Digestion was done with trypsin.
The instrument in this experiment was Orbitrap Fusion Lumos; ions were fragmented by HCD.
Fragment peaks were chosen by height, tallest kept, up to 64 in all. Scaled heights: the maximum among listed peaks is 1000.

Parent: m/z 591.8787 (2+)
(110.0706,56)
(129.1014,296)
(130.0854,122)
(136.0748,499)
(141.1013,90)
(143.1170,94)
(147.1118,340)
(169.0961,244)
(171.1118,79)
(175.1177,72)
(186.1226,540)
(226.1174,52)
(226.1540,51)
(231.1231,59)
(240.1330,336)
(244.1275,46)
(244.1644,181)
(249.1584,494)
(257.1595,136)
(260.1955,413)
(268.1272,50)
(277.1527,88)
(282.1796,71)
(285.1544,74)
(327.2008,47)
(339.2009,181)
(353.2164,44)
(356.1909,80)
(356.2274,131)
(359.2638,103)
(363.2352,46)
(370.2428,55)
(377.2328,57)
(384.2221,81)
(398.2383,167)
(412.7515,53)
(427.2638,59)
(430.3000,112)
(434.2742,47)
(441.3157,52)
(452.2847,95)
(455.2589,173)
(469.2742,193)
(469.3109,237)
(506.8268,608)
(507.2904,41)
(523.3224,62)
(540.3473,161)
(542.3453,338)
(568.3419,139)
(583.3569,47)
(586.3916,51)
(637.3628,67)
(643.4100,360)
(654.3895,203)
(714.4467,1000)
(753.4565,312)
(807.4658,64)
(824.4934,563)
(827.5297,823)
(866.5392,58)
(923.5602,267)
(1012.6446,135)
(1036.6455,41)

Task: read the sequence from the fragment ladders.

Precursor m/z = 591.8787, charge = 2+, neutral mass = 1181.743 Da.

y ladder from the C-terminus, baseline water + proton = 19.018:
y1 147.1118: +128.0940 = K
y2 260.1955: +113.0837 = L/I
y3 359.2638: +99.0683 = V
y4 430.3000: +71.0362 = A
y ion 586.3916: +156.0916 = a mass that would fit R, or G + V
y ion 643.4100: +57.0184 = G
y ion 714.4467: +71.0367 = A
y ion 827.5297: +113.0830 = L/I
y ion 1012.6446: +185.1149 = K(+57.02)
End of the y ladder to MH+: 170.11 = a mass that would fit A + V, or G + L/I

b series, N-terminal residue first, counted from a proton (1.007):
b2 171.1118: +170.1045 = a mass that would fit A + V, or G + L/I
b3 356.2274: +185.1156 = K(+57.02)
b4 469.3109: +113.0835 = L/I
b5 540.3473: +71.0364 = A
b ion 654.3895: +114.0422 = tentatively N, or G + G
b ion 753.4565: +99.0670 = V
b ion 824.4934: +71.0369 = A
b ion 923.5602: +99.0668 = V
b ion 1036.6455: +113.0853 = L/I
Spacing between the final b ion and MH+ minus water: 128.09 = K

Given the precursor mass, the b ion at 654.3895 and the y ion at 586.3916 break bonds that are 57.02 apart: G

Result: <gap 170.1045>K[Carbamidomethyl]LAGGVAVLK, incomplete where a mass is shown. Leu and Ile weigh the same, so both are written L.

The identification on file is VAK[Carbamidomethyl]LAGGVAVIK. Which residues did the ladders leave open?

Gap 170.1045 -> VA (170.106)
Peptide mass: 1181.750 Da (calculated).

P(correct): 90%
Annotated peaks: y1-H2O = 129.1014; y1-NH3 = 130.0854; a2 = 143.1170; y1 = 147.1118; b2 = 171.1118; AK[Carbamidomethyl] internal = 257.1595; y2 = 260.1955; AGGV internal = 285.1544; GVAV internal = 327.2008; b3-NH3 = 339.2009; b3 = 356.2274; y3 = 359.2638; AK[Carbamidomethyl]L internal = 370.2428; b8++ = 377.2328; b9++ = 412.7515; K[Carbamidomethyl]LAG internal = 427.2638; y4 = 430.3000; a4 = 441.3157; b4-NH3 = 452.2847; b4 = 469.3109; y10++ = 506.8268; b5-NH3 = 523.3224; b5 = 540.3473; y11++ = 542.3453; y6 = 586.3916; b7-NH3 = 637.3628; y7 = 643.4100; b7 = 654.3895; y8 = 714.4467; b8 = 753.4565; b9-NH3 = 807.4658; b9 = 824.4934; y9 = 827.5297; b10 = 923.5602; y10 = 1012.6446; b11 = 1036.6455